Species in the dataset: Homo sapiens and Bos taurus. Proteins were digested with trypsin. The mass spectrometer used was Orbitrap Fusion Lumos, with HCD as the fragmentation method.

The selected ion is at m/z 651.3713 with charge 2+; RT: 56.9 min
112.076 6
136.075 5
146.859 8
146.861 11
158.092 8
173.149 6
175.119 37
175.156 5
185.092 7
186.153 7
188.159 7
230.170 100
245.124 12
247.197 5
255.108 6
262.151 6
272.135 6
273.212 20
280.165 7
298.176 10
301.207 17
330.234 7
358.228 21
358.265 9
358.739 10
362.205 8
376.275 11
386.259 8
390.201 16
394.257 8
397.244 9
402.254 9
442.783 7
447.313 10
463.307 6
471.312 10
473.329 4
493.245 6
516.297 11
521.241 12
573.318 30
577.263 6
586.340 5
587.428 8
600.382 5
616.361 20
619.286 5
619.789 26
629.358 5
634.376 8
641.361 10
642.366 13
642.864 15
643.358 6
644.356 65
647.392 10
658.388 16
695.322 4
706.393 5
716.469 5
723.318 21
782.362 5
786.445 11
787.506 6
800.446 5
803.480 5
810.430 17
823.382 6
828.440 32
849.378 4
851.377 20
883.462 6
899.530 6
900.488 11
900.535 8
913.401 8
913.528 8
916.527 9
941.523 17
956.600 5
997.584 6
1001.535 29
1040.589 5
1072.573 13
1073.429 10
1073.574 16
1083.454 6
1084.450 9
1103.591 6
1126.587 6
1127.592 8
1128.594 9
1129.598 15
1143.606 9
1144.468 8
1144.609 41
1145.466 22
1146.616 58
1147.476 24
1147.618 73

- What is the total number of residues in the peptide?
  Residue count: 11.

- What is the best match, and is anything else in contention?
  [+229.1629]-ATNGAPSLVSR
Probability correct: 0.99
Not ruled out: none in contention

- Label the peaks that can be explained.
  158.092 y1-NH3+
175.119 y1+
230.170 intact tag
245.124 y2-NH3+
262.151 y2+
273.212 a1+
280.165 internal PSL-H2O
298.176 internal PSL
301.207 b1+
397.244 internal PSLV
402.254 b2+
516.297 b3+
573.318 b4+
616.361 a5+
641.361 y6-NH3+
642.366 precursor-H2O++
642.864 precursor-NH3++
643.358 precursor-NH3++ isotope
644.356 b5+
658.388 y6+
786.445 y8+
800.446 a7+
810.430 b7-H2O+
828.440 b7+
883.462 y9-NH3+
900.488 y9+
913.528 a8+
941.523 b8+
1001.535 y10+
1040.589 b9+

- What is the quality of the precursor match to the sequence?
  From the calculated m/z, 651.3724, an error of -1.7 ppm follows.

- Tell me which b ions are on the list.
  b1, b2, b3, b4, b5, b7, b8 and b9.

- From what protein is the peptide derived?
  Caspase-10 (CASP10, Q92851, Homo sapiens), residues 244 to 254.

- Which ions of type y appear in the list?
  y1, y2, y6, y8, y9 and y10.